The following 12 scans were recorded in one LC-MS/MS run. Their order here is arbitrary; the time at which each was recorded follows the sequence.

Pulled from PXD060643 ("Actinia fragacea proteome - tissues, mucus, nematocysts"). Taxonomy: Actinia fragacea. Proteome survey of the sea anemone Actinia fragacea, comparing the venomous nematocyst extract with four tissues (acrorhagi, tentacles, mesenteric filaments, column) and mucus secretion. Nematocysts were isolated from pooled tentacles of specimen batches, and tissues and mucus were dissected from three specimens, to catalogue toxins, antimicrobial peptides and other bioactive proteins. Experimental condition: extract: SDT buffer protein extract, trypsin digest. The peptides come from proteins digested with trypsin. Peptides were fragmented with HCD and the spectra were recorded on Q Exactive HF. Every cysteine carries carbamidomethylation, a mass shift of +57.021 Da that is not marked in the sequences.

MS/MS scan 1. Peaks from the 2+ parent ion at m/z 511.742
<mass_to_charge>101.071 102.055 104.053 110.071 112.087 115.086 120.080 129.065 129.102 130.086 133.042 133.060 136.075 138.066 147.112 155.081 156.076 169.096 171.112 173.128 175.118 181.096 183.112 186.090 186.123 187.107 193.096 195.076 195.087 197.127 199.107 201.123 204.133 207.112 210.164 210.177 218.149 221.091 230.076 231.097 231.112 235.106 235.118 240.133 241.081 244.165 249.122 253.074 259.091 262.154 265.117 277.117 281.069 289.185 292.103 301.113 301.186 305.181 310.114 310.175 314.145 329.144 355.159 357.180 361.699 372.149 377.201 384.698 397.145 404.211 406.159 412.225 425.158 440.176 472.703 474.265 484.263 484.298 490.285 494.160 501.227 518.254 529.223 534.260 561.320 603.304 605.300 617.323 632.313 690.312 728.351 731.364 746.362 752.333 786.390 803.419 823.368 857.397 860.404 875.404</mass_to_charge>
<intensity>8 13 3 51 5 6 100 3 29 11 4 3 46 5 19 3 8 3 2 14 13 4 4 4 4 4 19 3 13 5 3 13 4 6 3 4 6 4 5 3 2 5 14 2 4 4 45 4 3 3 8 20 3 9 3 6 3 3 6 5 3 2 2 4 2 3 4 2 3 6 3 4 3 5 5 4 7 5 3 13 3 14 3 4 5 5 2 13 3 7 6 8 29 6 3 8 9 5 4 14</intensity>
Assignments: y1 +K = 147.112, y2 +A = 218.149, y3 +A = 289.185, y4 +D = 404.211, y5 +N = 518.254, y6 +V = 617.323, y7 +E = 746.362, y8 +E = 875.404, b2 +FE = 277.117, b3 +E = 406.159, y1-H2O = 129.102, y1-NH3 = 130.086, y2-NH3 = 201.123, y5-NH3 = 501.227, y7-H2O = 728.351, y8-H2O = 857.397, a2 = 249.122, int. NDA = 301.113, int. VND = 329.144, int. NDAA = 372.149, E immonium = 102.055, F immonium = 120.080
Peptide matches:
1. FEEVNDAAK (prob. 0.99)
RT: 15.8 min

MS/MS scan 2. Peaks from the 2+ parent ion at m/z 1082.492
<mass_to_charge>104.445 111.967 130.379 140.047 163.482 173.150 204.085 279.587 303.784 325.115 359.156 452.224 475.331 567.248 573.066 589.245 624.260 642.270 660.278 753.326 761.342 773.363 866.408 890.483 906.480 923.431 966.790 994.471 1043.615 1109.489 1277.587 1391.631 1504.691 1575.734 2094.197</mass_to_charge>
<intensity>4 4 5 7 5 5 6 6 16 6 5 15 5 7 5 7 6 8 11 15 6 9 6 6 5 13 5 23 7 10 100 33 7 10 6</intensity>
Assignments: y3 +NYR = 452.224, y4 +D = 567.248, y5 +W = 753.326, y6 +I = 866.408, y7 +G = 923.431, y8 +A = 994.471, y9 +D = 1109.489, y11 +PA = 1277.587, y12 +N = 1391.631, y13 +L = 1504.691, y14 +A = 1575.734, b6 = 589.245, b7 +A = 660.278, b8 +L = 773.363, b7-H2O = 642.270
Peptide matches:
1. DLSSGEALNPADAGIWDNYR (prob. 0.99)
RT: 67.8 min

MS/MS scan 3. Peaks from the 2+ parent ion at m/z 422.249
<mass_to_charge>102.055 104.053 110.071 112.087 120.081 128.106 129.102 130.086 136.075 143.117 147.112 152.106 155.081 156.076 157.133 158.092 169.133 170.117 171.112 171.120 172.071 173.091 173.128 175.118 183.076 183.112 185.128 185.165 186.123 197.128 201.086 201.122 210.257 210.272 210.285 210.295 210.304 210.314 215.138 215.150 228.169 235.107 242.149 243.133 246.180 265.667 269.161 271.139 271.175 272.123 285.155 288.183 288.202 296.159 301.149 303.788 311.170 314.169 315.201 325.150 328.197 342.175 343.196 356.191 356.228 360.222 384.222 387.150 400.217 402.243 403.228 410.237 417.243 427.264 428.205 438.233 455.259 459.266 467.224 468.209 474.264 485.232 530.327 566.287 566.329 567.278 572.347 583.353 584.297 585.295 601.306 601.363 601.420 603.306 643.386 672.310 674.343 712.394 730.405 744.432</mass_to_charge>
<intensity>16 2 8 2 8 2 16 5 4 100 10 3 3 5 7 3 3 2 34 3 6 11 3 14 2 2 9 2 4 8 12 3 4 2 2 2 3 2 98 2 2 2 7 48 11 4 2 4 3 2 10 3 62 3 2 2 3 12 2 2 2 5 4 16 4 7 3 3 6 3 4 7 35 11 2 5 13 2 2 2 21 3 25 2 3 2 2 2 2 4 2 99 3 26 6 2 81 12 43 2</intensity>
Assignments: y1 +K = 147.112, y2 +V = 246.180, y3 +N = 360.222, y4 +G = 417.243, y5 +L = 530.327, y5(2+) = 265.667, y6 +A = 601.363, y7 +E = 730.405, b2 +LE = 243.133, b3 +A = 314.169, y1-H2O = 129.102, y1-NH3 = 130.086, y2-H2O = 228.169, y3-NH3 = 343.196, y4-NH3 = 400.217, y7-H2O = 712.394, b3-H2O = 296.159, a2 = 215.138, int. ALG = 242.149, int. GNV = 271.139, int. LGN = 285.155, int. ALGN = 356.191, int. LGNV = 384.222, E immonium = 102.055
Peptide matches:
1. LEALGNVK (prob. 0.99)
RT: 22.2 min

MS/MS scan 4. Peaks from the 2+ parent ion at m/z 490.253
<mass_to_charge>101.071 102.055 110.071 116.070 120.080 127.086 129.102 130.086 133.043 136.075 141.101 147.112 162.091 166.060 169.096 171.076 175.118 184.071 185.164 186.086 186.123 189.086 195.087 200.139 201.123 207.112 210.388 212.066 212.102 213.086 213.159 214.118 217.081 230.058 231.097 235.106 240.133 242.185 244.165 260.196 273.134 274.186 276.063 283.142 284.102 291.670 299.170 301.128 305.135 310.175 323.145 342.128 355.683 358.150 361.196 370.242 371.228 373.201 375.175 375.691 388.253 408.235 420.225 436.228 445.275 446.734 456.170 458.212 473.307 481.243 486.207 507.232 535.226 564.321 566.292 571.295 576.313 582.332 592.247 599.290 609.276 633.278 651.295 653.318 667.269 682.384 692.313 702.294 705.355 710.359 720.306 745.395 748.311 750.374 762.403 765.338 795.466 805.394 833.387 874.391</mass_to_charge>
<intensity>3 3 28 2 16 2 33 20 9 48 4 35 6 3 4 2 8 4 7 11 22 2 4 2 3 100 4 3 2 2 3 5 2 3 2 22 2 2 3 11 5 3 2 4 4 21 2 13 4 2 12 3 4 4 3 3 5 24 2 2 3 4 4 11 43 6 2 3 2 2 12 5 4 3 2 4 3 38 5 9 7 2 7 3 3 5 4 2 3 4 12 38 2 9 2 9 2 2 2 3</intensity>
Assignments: y1 +K = 147.112, y2 +I = 260.196, y3 +Q = 388.253, y4 +G = 445.275, y5 +H = 582.332, y5(2+) = 291.670, y6 +Y = 745.395, y6(2+) = 373.201, y7(2+) +F = 446.734, b2 +SF = 235.106, b4 +YH = 535.226, b5 +G = 592.247, b6 +Q = 720.306, b7 +I = 833.387, y1-H2O = 129.102, y1-NH3 = 130.086, y2-H2O = 242.185, y3-H2O = 370.242, y3-NH3 = 371.228, b6-H2O = 702.294, a2 = 207.112, a4 = 507.232, a6 = 692.313, a7 = 805.394, precursor-H2O(2+) = 481.243, int. GQ = 186.086, int. HG = 195.087, int. YH-CO = 273.134, int. GQI = 299.170, int. YH = 301.128, int. HGQ = 323.145, int. YHG = 358.150, int. HGQI = 436.228, int. YHGQ = 486.207, Q immonium = 101.071, H immonium = 110.071, F immonium = 120.080, Y immonium = 136.075
Peptide matches:
1. SFYHGQIK (prob. 0.99)
RT: 14.6 min

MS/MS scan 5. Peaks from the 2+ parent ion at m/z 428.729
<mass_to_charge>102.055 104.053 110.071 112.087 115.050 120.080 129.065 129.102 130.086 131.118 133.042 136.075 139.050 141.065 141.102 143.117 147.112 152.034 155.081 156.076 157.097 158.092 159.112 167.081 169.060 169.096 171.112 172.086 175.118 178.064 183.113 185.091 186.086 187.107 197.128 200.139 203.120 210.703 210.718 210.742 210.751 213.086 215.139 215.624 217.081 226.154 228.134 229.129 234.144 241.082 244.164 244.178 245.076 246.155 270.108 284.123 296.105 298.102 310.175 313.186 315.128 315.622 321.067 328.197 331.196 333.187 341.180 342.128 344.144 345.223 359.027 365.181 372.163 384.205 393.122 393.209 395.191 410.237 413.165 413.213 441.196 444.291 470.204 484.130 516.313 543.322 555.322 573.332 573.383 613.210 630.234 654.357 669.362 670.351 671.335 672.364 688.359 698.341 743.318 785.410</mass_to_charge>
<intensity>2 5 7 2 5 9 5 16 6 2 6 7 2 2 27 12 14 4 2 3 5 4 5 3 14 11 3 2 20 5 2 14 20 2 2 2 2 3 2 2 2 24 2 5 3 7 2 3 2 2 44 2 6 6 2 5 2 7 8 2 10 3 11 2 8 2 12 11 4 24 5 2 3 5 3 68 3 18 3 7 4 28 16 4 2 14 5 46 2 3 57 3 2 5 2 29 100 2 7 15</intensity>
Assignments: y1 +R = 175.118, y2 +A = 246.155, y3 +V = 345.223, y4 +V = 444.291, y5 +E = 573.332, y6 +D = 688.359, y7 +P = 785.410, y7(2+) = 393.209, b2 +AP = 169.096, b3 +D = 284.123, b4 +E = 413.165, y1-NH3 = 158.092, y2-NH3 = 229.129, y3-NH3 = 328.197, y5-H2O = 555.322, y6-H2O = 670.351, y6-NH3 = 671.335, y7-H2O(2+) = 384.205, a2 = 141.102, int. VA-CO = 143.117, int. VA = 171.112, int. PD-CO = 185.091, int. PD = 213.086, int. DE-CO = 217.081, int. DE = 245.076, int. PDE = 342.128, int. DEV = 344.144, int. PDEV = 441.196, E immonium = 102.055, R-NH3 immonium = 112.087
Peptide matches:
1. APDEVVAR (prob. 0.99)
RT: 14.1 min

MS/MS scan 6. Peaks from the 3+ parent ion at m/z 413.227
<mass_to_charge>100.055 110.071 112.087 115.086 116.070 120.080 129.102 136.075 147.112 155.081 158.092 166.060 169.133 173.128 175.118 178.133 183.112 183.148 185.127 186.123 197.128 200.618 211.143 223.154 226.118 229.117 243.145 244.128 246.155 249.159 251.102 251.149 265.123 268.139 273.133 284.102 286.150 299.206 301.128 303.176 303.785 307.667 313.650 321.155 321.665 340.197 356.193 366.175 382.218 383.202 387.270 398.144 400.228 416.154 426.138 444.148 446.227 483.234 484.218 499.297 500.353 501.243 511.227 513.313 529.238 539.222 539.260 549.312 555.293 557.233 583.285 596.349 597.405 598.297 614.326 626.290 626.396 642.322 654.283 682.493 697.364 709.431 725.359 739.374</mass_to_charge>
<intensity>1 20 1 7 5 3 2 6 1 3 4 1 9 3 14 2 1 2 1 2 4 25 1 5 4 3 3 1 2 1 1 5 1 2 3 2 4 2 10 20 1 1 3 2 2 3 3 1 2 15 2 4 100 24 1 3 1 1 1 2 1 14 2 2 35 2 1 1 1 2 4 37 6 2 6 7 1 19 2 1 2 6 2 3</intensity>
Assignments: y1 +R = 175.118, y2 +A = 246.155, y3 +G = 303.176, y4 +P = 400.228, y4(2+) = 200.618, y5 +V = 499.297, y6 +P = 596.349, y7 +I = 709.431, b2 +ID = 229.117, b4 +YH = 529.238, b4(2+) = 265.123, b5 +I = 642.322, b5(2+) = 321.665, b6 +P = 739.374, y1-NH3 = 158.092, y3-NH3 = 286.150, y4-H2O = 382.218, y4-NH3 = 383.202, b4-H2O = 511.227, a4 = 501.243, a5 = 614.326, int. PG = 155.081, int. PV-CO = 169.133, int. IP-CO = 183.148, int. PV = 197.128, int. IP = 211.143, int. HI-CO = 223.154, int. PGA = 226.118, int. HI = 251.149, int. YH-CO = 273.133, int. YH = 301.128, int. DYH = 416.154, H immonium = 110.071, R-NH3 immonium = 112.087, Y immonium = 136.075
Peptide matches:
1. IDYHIPVPGAR (prob. 0.99)
RT: 39.9 min

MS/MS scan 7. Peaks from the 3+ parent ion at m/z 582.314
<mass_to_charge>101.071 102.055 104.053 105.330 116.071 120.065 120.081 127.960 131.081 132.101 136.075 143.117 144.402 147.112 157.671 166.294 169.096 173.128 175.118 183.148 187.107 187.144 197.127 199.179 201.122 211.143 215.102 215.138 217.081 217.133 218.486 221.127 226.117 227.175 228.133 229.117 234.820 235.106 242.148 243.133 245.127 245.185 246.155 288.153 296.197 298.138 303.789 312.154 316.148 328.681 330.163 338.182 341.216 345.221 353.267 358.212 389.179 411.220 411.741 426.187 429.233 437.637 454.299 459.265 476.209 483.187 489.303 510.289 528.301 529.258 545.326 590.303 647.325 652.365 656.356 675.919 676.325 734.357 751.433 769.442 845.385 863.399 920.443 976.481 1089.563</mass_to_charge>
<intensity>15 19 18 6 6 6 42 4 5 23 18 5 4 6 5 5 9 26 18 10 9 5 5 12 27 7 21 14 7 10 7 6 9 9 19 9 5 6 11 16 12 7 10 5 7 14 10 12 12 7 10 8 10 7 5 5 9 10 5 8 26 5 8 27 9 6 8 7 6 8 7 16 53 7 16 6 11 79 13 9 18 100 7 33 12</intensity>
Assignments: y1 +R = 175.118, y2 +A = 246.155, y3 +V = 345.221, y4 +N = 459.265, y5 +M = 590.303, y6 +G = 647.325, y7 +S = 734.357, y8 +E = 863.399, y9 +I = 976.481, y10 +L = 1089.563, b2 +VD = 215.102, b3 +T = 316.148, b4 +I = 429.233, b5 +V = 528.301, b6 +Q = 656.356, b7 +L = 769.442, y8-H2O = 845.385, b3-H2O = 298.138, b4-H2O = 411.220, b5-H2O = 510.289, b7-H2O = 751.433, a2 = 187.107, a3 = 288.153, int. TI-CO = 187.144, int. TI-H2O = 197.127, int. LI-CO = 199.179, int. TI = 215.138, int. DT = 217.081, int. LI = 227.175, int. VQ = 228.133, int. QL = 242.148, int. IE = 243.133, int. DTI-H2O = 312.154, int. DTI = 330.163, int. IVQ = 341.216, int. IVQL = 454.299, Q immonium = 101.071, E immonium = 102.055, M immonium = 104.053
Peptide matches:
1. VDTIVQLIESGMNVAR (prob. 0.99)
RT: 75.7 min

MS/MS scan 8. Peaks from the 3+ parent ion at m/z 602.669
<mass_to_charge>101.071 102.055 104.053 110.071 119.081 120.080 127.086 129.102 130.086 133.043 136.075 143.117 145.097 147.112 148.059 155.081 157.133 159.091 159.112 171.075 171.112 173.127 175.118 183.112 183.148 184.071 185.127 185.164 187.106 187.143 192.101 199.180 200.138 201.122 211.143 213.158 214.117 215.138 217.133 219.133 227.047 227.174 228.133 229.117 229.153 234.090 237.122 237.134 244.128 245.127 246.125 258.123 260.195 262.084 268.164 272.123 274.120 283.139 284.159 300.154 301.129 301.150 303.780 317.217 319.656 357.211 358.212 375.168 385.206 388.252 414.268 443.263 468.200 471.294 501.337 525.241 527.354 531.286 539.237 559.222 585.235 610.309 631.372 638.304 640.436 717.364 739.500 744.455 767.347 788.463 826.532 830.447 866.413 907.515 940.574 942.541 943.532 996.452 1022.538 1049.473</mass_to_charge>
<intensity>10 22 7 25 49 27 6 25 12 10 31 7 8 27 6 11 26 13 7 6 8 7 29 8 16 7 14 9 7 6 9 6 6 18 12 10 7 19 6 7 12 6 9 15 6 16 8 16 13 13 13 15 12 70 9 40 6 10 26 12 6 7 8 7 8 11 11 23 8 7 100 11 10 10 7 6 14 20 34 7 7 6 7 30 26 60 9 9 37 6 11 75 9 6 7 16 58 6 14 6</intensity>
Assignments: y1 +K = 147.112, y2 +L = 260.195, y3 +G = 317.217, y3(2+) = 159.112, y4 +P = 414.268, y5 +I = 527.354, y6 +L = 640.436, y7 +V = 739.500, y8 +S = 826.532, y9 +N = 940.574, b2 +HV = 237.134, b4 +AC = 468.200, b5 +A = 539.237, b6 +V = 638.304, b6(2+) = 319.656, b7 +E = 767.347, b8 +V = 866.413, b16(2+) = 830.447, y1-H2O = 129.102, y1-NH3 = 130.086, b7-H2O(2+) = 375.168, b10-H2O = 1049.473, b10-H2O(2+) = 525.241, a6 = 610.309, int. IPG = 268.164, int. VNS-H2O = 283.139, int. AVE = 300.154, int. VNS = 301.150, E immonium = 102.055, H immonium = 110.071, C(cam) immonium = 133.043
Peptide matches:
1. HVACAVEVNSVLIPGLK (prob. 0.99)
RT: 51.9 min

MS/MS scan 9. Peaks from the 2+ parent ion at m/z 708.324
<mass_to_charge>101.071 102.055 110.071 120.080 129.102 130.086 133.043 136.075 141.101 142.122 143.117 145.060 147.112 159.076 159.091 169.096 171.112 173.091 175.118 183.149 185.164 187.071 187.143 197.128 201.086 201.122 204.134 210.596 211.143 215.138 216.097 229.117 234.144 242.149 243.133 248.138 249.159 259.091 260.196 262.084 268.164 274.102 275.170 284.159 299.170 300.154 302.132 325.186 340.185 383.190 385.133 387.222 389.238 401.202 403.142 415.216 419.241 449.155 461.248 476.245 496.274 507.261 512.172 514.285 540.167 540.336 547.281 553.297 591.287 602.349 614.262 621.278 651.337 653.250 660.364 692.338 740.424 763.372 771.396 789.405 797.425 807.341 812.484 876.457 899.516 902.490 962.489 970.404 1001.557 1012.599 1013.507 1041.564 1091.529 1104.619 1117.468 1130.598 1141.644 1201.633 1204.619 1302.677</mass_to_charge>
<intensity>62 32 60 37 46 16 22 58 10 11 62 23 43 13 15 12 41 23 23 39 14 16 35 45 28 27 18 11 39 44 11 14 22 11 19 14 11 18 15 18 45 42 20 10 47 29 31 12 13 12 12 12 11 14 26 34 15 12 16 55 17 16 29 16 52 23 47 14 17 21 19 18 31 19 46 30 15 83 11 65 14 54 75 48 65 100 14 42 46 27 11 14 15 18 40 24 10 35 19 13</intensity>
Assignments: y1 +K = 147.112, y2 +G = 204.134, y3 +A = 275.170, y4 +W = 461.248, y5 +C = 621.278, y7 +GE = 807.341, y8 +Y = 970.404, y9 +F = 1117.468, b2 +GI = 171.112, b3 +Q = 299.170, y1-H2O = 129.102, y1-NH3 = 130.086, y10-H2O(2+) = 614.262, b5-H2O = 591.287, a2 = 143.117, Q immonium = 101.071, E immonium = 102.055, F immonium = 120.080, C(cam) immonium = 133.043, Y immonium = 136.075, W immonium = 159.091
Peptide matches:
1. GIQFYGECWAGK (prob. 0.99)
RT: 51.2 min

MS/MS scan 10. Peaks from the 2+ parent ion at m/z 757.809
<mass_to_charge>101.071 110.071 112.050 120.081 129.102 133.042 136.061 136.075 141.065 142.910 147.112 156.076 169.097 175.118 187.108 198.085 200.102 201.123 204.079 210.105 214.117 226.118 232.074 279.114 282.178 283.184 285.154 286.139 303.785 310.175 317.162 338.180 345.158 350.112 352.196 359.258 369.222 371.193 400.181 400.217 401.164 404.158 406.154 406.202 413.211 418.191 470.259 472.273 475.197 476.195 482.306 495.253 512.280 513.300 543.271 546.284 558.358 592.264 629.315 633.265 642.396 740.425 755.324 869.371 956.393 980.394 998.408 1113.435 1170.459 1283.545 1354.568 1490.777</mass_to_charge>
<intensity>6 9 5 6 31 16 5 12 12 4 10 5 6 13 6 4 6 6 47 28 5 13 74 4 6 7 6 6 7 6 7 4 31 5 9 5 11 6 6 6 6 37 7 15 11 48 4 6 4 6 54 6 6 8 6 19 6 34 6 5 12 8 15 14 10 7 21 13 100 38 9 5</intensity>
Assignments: y1 +R = 175.118, y4 +GSS = 406.202, y6 +GE = 592.264, y7 +Y = 755.324, y8 +N = 869.371, y9 +E = 998.408, y10 +D = 1113.435, y11 +G = 1170.459, y12 +I = 1283.545, y13 +A = 1354.568, b2 +CA = 232.074, b3 +I = 345.158, y9-H2O = 980.394, y12-H2O(2+) = 633.265, a1 = 133.042, a2 = 204.079, a3 = 317.162, int. IGD = 286.139, Y immonium = 136.075
Peptide matches:
1. CAIGDENYGEGSSR (prob. 0.99)
RT: 21.7 min

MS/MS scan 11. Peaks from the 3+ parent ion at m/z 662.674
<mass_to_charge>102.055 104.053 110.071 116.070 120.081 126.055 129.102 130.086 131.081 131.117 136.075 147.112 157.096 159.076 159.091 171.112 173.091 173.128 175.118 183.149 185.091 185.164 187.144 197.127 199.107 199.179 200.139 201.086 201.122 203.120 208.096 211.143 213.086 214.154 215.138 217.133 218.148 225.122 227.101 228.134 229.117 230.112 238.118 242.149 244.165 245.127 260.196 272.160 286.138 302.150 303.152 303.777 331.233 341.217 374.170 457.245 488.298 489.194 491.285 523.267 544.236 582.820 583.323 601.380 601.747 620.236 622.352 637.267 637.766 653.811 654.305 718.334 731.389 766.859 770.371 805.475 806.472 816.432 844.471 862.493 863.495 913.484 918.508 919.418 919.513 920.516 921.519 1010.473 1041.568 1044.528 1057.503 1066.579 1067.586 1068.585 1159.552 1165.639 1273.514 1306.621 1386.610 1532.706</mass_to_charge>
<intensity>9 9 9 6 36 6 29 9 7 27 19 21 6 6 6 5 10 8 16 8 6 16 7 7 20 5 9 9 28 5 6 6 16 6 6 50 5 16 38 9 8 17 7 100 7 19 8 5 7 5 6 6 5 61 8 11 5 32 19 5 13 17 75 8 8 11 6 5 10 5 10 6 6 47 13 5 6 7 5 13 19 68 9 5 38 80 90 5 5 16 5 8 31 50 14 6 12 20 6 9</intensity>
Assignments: y1 +K = 147.112, y2 +I = 260.196, y3 +A = 331.233, y6 +GYA = 622.352, y8 +GH = 816.432, y9 +P = 913.484, y9(2+) = 457.245, y10 +M = 1044.528, y11 +D = 1159.552, y12 +F = 1306.621, y12(2+) = 653.811, y13(2+) +E = 718.334, y14 +P = 1532.706, y14(2+) = 766.859, b2 +IQ = 242.149, b3 +V = 341.217, y1-H2O = 129.102, y1-NH3 = 130.086, b2-NH3 = 225.122, a2 = 214.154, int. PEF = 374.170, int. PEFD = 489.194, int. PEFDM = 620.236, E immonium = 102.055, M immonium = 104.053, H immonium = 110.071, F immonium = 120.081, Y immonium = 136.075
Peptide matches:
1. IQVIPEFDMPGHGYAAIK (prob. 0.99)
RT: 57.7 min

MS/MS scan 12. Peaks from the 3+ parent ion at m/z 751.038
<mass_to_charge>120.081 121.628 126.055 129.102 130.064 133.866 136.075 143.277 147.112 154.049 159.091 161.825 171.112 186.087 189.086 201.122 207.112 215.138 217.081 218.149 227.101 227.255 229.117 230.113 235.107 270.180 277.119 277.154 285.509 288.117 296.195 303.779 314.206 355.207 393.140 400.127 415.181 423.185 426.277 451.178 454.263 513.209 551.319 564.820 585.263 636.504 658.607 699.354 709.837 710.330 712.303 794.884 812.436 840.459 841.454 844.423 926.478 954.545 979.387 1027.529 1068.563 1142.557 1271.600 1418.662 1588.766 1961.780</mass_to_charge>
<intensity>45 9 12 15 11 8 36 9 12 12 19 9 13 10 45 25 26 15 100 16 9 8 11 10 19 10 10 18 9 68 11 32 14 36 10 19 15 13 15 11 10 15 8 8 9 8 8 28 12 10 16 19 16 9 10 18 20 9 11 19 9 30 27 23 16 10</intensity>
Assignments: y1 +K = 147.112, y2 +A = 218.149, y3 +H = 355.207, y6 +CAI = 699.354, y7 +L = 812.436, y8 +N = 926.478, y9 +T = 1027.529, y10 +D = 1142.557, y11 +E = 1271.600, y12 +F = 1418.662, y12(2+) = 709.837, y14 +GL = 1588.766, y14(2+) = 794.884, y15(2+) +V = 844.423, b2 +SE = 217.081, b3 +A = 288.117, b4 +Y = 451.178, y1-H2O = 129.102, y2-NH3 = 201.122, a2 = 189.086, a4 = 423.185, int. GL = 171.112, int. AY-CO = 207.112, int. AY = 235.107, int. LVG = 270.180, int. FE = 277.119, int. YL = 277.154, F immonium = 120.081, Y immonium = 136.075
Peptide matches:
1. SEAYLVGLFEDTNLCAIHAK (prob. 0.99)
RT: 70.3 min